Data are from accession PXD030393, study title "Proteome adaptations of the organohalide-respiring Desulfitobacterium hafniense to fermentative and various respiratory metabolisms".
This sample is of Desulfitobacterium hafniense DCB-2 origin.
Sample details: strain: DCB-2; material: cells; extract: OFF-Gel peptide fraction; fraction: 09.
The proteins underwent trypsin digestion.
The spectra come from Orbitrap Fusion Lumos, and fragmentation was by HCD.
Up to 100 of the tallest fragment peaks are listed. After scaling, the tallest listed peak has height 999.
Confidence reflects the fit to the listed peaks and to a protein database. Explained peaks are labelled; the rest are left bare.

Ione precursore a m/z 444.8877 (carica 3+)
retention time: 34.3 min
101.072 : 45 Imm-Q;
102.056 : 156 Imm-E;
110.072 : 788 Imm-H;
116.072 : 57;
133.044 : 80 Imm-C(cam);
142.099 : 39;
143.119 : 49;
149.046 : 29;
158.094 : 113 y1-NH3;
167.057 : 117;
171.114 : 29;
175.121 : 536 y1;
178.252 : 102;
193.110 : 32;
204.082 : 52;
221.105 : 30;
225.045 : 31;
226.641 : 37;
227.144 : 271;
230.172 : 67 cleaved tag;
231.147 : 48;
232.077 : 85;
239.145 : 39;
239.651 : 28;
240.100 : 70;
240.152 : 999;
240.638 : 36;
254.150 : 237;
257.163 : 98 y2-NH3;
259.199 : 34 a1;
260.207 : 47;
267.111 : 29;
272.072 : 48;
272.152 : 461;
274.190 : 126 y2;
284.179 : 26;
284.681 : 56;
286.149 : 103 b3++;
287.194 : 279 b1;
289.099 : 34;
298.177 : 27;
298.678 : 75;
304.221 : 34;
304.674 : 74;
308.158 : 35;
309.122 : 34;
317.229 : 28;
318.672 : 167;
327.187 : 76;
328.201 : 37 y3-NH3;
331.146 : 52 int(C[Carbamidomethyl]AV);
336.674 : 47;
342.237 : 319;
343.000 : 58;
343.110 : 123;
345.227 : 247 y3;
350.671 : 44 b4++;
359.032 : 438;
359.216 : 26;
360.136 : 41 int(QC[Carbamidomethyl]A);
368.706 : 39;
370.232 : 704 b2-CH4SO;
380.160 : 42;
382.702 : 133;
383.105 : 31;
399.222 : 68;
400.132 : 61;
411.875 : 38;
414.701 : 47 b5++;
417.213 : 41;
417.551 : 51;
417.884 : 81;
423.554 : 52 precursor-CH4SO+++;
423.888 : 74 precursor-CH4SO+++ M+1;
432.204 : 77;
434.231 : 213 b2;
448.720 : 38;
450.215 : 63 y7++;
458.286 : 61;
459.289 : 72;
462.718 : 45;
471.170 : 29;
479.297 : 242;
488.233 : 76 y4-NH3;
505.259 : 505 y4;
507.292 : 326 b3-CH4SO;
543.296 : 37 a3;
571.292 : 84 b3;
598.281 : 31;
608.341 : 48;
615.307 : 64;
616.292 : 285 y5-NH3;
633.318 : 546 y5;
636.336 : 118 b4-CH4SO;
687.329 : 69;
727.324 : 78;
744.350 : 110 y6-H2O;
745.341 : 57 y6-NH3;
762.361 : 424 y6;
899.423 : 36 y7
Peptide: [TMT6plex]-GM[Oxidation]HEQC[Carbamidomethyl]AVR
Certainty: 0.99
Next best: none
Molecular formula: C50[13C]4H90N17[15N]O17S2
Matched intensity: 52%
Bonds covered: 8 of 8
Protein: Uncharacterized protein (Dhaf_3108, B8G070)
Taxon: Desulfitobacterium hafniense
Cleavage: one end was not made by the enzyme
Stretches of unproven order: none